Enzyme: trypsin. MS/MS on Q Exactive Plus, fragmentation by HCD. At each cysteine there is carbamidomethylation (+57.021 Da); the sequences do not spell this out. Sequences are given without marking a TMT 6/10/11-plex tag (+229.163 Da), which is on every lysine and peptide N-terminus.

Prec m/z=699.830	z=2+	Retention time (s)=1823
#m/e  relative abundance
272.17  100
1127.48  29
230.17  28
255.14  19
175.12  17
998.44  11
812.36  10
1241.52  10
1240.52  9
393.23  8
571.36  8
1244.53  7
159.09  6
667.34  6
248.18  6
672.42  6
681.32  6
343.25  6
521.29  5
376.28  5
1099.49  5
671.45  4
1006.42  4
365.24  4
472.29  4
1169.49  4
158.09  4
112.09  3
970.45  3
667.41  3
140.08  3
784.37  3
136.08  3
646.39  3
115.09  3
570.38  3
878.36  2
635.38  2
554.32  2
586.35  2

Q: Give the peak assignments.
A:
- 112.09: imm R-NH3
- 136.08: imm Y
- 158.09: y1-NH3
- 159.09: imm W
- 175.12: y1
- 230.17: whole tag
- 255.14: y2-NH3
- 272.17: y2
- 365.24: a1
- 393.23: b1
- 521.29: b2
- 681.32: b3
- 784.37: a4
- 812.36: b4
- 878.36: y6
- 970.45: a5
- 998.44: b5
- 1006.42: y7
- 1099.49: a6
- 1127.48: b6

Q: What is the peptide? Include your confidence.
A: YQCMWEPR
Chance of being right: 99%

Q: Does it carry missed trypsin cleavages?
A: Zero.